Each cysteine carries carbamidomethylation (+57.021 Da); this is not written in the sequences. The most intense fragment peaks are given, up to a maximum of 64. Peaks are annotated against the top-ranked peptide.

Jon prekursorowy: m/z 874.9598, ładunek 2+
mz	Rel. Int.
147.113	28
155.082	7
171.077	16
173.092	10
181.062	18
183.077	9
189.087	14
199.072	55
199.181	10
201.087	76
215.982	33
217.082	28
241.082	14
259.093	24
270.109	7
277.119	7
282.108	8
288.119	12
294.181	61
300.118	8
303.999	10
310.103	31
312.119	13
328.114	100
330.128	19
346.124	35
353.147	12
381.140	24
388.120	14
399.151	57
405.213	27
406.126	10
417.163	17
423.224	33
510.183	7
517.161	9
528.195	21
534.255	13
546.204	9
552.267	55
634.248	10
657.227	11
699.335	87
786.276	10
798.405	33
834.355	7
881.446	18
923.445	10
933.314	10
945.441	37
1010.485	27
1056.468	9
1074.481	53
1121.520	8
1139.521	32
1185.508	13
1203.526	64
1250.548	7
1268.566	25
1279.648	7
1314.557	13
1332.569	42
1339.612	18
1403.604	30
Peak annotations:
m/z 147.113: y1+
m/z 923.445: y8+
m/z 1279.648: y12+
m/z 199.181: a2+
Peptide: LIGGESGLVALNGEEYK
Match probability: 0.60
Next best: anything else (0.40)
Probably mixed in: ESEAEEEM[Oxidation]VFEEFK (2+, m/z 874.87): b2+ 217.082, y2+ 294.181, b3+ 346.124, b4+ 417.163, y3+ 423.224, b5+ 546.204, y4+ 552.267, y5+ 699.335, y6+ 798.405, y7+ 945.441, y8+ 1074.481, y9+ 1203.526, y10+ 1332.569, y11+ 1403.604

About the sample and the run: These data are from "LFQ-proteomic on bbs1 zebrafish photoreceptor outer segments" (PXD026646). Origin (species): Danio rerio. Recorded for this sample: material: photoreceptor outer segments (retina); genotype: bbs1 knockout; time: adult, 5 months; extract: sucrose gradient enriched outer segments. enzyme=trypsin. The measurements used Q Exactive HF as the mass spectrometer and HCD for fragmentation.